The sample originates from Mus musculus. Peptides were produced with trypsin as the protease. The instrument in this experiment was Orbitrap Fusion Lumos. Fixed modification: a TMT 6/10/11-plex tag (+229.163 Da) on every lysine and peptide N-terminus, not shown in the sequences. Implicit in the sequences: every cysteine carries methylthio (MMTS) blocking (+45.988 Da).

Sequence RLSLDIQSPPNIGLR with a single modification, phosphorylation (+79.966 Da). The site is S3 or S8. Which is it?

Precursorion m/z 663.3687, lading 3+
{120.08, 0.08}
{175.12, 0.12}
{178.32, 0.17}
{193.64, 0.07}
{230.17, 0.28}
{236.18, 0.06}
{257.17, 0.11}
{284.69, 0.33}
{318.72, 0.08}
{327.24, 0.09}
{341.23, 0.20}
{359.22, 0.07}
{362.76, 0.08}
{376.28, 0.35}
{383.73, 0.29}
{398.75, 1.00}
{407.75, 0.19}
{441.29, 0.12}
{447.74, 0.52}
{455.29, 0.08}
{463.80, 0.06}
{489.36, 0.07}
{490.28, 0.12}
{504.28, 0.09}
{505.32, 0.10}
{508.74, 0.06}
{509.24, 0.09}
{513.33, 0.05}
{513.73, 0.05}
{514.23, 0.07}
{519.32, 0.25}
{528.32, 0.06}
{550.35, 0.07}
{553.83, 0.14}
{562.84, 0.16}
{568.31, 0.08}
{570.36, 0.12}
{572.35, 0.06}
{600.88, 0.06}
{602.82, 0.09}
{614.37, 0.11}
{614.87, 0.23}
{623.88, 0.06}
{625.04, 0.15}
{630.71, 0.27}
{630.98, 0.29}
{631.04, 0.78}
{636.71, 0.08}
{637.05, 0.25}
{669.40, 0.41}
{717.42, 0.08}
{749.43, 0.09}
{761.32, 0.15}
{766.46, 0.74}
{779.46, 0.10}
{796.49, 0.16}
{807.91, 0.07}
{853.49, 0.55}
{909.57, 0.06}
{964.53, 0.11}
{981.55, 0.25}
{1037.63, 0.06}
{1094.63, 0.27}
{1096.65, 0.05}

The ion evidence from b5(2+) at 447.74, y8 at 853.49 and y10 at 1094.63 matches a modified S3 and not a modification on S8. The modification is placed on S3, which gives RLS[Phospho]LDIQSPPNIGLR.

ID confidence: very high
Labelled peaks: 175.12 -> y1 | 572.35 -> y5 | 669.40 -> y6 | 766.46 -> y7 | 383.73 -> y7(2+) | 853.49 -> y8 | 981.55 -> y9 | 1094.63 -> y10 | 193.64 -> b1(2+) | 447.74 -> b5(2+) | 504.28 -> b6(2+) | 568.31 -> b7(2+) | 749.43 -> y7-17 | 964.53 -> y9-17 | 284.69 -> b3-98(2+) | 341.23 -> b4-98(2+) | 796.49 -> b5-98 | 398.75 -> b5-98(2+) | 909.57 -> b6-98 | 455.29 -> b6-98(2+) | 1037.63 -> b7-98 | 519.32 -> b7-98(2+) | 562.84 -> b8-98(2+) | 602.82 -> b8-18(2+) | 630.71 -> precursor-98(3+) | 230.17 -> intact tag